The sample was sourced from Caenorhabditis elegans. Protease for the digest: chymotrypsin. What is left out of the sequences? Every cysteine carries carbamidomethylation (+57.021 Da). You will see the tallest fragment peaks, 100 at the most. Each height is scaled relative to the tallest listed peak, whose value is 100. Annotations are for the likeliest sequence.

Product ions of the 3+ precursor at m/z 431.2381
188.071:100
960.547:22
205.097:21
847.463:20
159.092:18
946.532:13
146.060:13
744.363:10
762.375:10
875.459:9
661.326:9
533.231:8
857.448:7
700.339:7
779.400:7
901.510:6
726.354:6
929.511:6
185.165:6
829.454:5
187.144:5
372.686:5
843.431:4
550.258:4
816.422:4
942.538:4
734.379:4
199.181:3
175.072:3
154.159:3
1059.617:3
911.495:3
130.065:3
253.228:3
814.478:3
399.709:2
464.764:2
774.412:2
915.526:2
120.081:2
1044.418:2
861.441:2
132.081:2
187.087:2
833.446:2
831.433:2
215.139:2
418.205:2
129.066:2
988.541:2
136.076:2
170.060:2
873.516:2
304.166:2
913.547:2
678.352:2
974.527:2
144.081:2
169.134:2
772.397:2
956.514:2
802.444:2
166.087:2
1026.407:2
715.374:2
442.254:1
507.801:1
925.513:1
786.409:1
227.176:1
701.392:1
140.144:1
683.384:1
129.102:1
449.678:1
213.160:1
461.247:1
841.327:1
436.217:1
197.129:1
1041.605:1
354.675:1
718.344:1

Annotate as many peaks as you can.
960.547 is a9, 205.097 is y1, 847.463 is a8, 159.092 is imm W, 744.363 is b7-18, 762.375 is b7, 875.459 is b8, 661.326 is b6, 533.231 is b5, 857.448 is b8-18, 372.686 is b7-18^2+, 734.379 is a7, 175.072 is b2, 187.087 is y1-18, 418.205 is b4, 988.541 is b9, 304.166 is y2

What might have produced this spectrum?
SSSRDKTILVW
Probability correct: 99%

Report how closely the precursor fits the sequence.
The calculated m/z comes out at 431.2383, for an error of -0.6 ppm.

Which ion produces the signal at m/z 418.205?
Assignment for m/z 418.205: b4, i.e. the first 4 residues (SSSR), charge 1+.

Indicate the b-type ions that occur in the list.
b2, b4, b5, b6, b7, b8 and b9.